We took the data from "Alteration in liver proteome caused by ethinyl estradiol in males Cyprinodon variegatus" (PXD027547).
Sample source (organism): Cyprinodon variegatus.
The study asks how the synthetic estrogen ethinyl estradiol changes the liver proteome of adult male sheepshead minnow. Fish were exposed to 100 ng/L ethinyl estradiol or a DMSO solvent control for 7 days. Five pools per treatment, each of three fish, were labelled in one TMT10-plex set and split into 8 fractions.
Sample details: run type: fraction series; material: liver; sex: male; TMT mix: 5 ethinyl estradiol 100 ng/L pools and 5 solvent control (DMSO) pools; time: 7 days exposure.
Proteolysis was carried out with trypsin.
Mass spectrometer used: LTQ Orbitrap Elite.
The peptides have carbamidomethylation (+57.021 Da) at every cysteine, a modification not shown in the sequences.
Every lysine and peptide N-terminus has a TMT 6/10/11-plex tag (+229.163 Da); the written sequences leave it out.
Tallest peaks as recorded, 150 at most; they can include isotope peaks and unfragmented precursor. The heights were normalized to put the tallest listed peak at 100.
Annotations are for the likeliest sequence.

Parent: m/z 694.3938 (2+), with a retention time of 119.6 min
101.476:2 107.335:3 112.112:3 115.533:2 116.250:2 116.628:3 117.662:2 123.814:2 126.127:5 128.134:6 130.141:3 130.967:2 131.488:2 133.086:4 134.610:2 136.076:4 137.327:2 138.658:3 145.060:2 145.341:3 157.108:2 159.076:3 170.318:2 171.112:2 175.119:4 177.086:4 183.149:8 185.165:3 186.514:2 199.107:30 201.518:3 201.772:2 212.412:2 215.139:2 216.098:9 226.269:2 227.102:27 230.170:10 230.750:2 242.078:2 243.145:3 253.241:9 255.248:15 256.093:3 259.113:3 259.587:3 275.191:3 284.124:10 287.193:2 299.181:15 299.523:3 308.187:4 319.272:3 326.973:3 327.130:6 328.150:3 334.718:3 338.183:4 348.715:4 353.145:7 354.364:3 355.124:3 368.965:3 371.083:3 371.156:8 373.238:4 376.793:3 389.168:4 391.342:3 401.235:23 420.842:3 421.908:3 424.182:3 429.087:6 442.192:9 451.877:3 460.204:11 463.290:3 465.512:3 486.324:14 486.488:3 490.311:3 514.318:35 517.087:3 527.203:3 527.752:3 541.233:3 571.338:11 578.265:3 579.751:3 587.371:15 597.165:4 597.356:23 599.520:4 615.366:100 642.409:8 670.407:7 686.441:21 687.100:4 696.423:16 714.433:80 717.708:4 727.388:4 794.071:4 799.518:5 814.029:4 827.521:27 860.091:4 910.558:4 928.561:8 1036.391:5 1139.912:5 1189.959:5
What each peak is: 615.366 (b4); 714.433 (b5); 514.318 (b3); 199.107 (internal TP); 227.102 (internal PE); 827.521 (b6); 401.235 (b2); 597.356 (b4-H2O); 686.441 (a5); 696.423 (b5-H2O); 587.371 (a4); 486.324 (a3); 460.204 (y5); 230.170 (tag ion); 284.124 (internal PEG); 442.192 (y5-H2O); 216.098 (y3-H2O); 928.561 (b7); 371.156 (internal PEGS); 128.134 (reporter ion); 799.518 (a6); 126.127 (reporter ion); 373.238 (a2); 910.558 (b7-H2O); 177.086 (y2); 130.141 (reporter ion); 328.150 (internal TPE); 159.076 (y2-H2O); 287.193 (b1); 215.139 (internal LT); 171.112 (internal TP-CO); 145.060 (internal GS)
Putative peptide: GNLTVITPEGSA, good
Chemical formula: C57[13C]4H103N14[15N]O21
Calculated monoisotopic mass: 1386.7557 Da
Mass error: +12.5 ppm
Peptide ends: one end was not made by the enzyme
Stretches of unproven order: P8-G10, S11-A12